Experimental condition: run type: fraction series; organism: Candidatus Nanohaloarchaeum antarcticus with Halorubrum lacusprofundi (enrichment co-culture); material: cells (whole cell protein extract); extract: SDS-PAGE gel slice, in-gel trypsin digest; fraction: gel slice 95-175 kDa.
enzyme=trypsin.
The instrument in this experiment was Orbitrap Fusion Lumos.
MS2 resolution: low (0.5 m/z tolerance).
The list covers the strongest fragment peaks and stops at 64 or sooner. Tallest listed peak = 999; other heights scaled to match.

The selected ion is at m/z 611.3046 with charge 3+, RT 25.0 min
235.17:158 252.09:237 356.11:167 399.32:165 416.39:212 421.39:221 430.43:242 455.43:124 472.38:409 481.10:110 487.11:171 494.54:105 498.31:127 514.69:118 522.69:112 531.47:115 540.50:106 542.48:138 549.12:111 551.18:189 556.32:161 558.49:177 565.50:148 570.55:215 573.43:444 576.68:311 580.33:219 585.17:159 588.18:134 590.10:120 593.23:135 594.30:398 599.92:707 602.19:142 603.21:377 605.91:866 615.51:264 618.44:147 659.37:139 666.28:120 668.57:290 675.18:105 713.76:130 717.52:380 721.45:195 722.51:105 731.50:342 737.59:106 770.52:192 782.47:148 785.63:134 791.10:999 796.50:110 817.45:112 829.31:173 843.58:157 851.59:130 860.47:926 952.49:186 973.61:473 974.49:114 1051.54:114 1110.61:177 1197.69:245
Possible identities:
- NHFVHSHIEQMPISR: 0.99
Chemical formula: C80H122N26O22S | Monoisotopic mass: 1830.8948 Da | Explained intensity: 44% | Bonds covered: 11 of 14 | Order not fixed by the main ion series: P12-R15
Peaks accounted for:
235.17,b2-NH3
252.09,b2
399.32,b3
421.39,b7-H2O²⁺
430.43,b7²⁺
472.38,y4
498.31,b4
542.48,b9-H2O²⁺
573.43,y14³⁺
603.21,y5
615.51,b10²⁺
717.52,y12²⁺
731.50,y6
791.10,y13²⁺
860.47,y7
973.61,y8
974.49,y8 M+1
1110.61,y9
1197.69,y10